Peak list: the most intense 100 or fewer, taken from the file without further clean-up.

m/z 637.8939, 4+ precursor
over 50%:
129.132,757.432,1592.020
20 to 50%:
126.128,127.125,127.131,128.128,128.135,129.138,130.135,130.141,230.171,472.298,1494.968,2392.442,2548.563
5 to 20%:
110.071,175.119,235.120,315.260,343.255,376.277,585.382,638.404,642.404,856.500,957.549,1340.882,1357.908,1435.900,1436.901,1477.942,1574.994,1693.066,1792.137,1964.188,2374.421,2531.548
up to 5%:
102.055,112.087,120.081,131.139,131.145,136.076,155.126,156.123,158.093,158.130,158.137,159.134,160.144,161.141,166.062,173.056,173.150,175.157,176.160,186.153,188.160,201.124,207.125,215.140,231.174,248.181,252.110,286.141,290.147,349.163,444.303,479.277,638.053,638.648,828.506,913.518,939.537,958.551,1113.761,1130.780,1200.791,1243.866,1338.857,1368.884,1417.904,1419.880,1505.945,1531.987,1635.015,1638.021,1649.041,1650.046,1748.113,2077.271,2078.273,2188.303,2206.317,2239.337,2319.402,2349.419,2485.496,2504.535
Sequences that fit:
1) [+229.1629]-IELGDVTPHNIK[+229.1629]QLK[+229.1629]R [0.99]
Mods: a TMT 6/10/11-plex tag on the N-terminus, a TMT 6/10/11-plex tag on K12 and a TMT 6/10/11-plex tag on K15
Intensity explained: 81%
Protein: N-alpha-acetyltransferase 50 (NAA50, Q9GZZ1)
Location: 6-21
Observed mass: 2547.546 Da
Peak labels: 175.119 = y1 +R, 1130.780 = y5, 1243.866 = y6 +I, 1357.908 = y7 +N, 1494.968 = y8 +H, 1592.020 = y9 +P, 1693.066 = y10 +T, 1792.137 = y11 +V, 1964.188 = y13 +GD, 2077.271 = y14 +L, 2206.317 = y15 +E, 343.255 = b1 +[+229.1629]-I, 472.298 = b2 +E, 585.382 = b3 +L, 642.404 = b4 +G, 757.432 = b5 +D, 856.500 = b6 +V, 957.549 = b7 +T, 158.093 = y1-NH3, 1113.761 = y5-NH3, 1340.882 = y7-NH3, 1477.942 = y8-NH3, 1574.994 = y9-NH3, 2188.303 = y15-H2O, 939.537 = b7-H2O, 315.260 = a1, 444.303 = a2, 828.506 = a6, 2548.563 = p, 173.056 = int. GD, 201.124 = int. VT, 207.125 = int. PH-CO, 235.120 = int. PH, 252.110 = int. HN, 286.141 = int. LGD, 349.163 = int. PHN, 102.055 = immonium E, 110.071 = immonium H, 112.087 = immonium R-NH3, 230.171 = intact tag, 126.128 = reporter, 127.125 = reporter, 127.131 = reporter, 128.128 = reporter, 128.135 = reporter, 129.132 = reporter, 129.138 = reporter, 130.135 = reporter, 130.141 = reporter, 131.139 = reporter, 131.145 = reporter, 231.174 = intact tag M+1, 958.551 = b7 M+1, 2078.273 = y14 M+1

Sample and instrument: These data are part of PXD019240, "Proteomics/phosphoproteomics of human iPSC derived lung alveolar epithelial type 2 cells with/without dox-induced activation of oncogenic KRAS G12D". The sample comes from Homo sapiens. Sample details: strain: iPSC line with NKX2-1 GFP and SFTPC tdTomato reporters; material: iPSC-derived alveolar epithelial type 2 cells; genotype: doxycycline-inducible KRAS G12D in AAVS1; extract: whole proteome; tmt mix: doxycycline vs vehicle. Peptides were generated by digestion with trypsin. MS instrument: Q Exactive HF-X. The peak lists were processed by MaxQuant, which moves fragments of known charge to their 1+ m/z.